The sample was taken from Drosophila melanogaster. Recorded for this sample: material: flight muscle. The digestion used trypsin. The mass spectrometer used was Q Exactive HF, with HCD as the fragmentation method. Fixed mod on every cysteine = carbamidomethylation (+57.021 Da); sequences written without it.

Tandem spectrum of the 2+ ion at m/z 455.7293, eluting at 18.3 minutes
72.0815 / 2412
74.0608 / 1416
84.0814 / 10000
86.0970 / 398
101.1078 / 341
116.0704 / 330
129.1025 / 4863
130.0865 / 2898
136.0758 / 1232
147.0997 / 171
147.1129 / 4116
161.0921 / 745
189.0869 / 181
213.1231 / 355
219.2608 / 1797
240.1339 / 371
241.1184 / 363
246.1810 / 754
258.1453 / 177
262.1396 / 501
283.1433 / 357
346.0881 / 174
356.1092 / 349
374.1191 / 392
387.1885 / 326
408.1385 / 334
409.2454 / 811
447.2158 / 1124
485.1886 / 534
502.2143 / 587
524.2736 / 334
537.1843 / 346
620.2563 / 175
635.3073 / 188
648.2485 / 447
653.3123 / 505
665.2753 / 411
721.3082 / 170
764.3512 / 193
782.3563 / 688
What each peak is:
  147.1129 y1
  246.1810 y2
  409.2454 y3
  524.2736 y4
  653.3123 y5
  782.3563 y6
  258.1453 b2
  387.1885 b3
  502.2143 b4
  665.2753 b5
  764.3512 b6
  129.1025 y1-H2O
  130.0865 y1-NH3
  635.3073 y5-H2O
  240.1339 b2-H2O
  241.1184 b2-NH3
  485.1886 b4-NH3
  648.2485 b5-NH3
  101.1078 a1
  447.2158 precursor-NH3 2+
  356.1092 int EED-H2O
  374.1191 int EED
  408.1385 int EDY
  537.1843 int EEDY
  72.0815 imm V
  84.0814 imm K-NH3
  136.0758 imm Y
Possible identities:
* KEEDYVK 0.99
Molecular formula: C40H63N9O15
Monoisotopic mass: 909.4444 Da
Error: -0.3 ppm
Share of listed intensity explained: 84%
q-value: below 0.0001
Protein match: Trehalose 6-phosphate phosphatase (Tppl, Q9VM18)
Position in protein: 12-18
Observed mass: 909.444 Da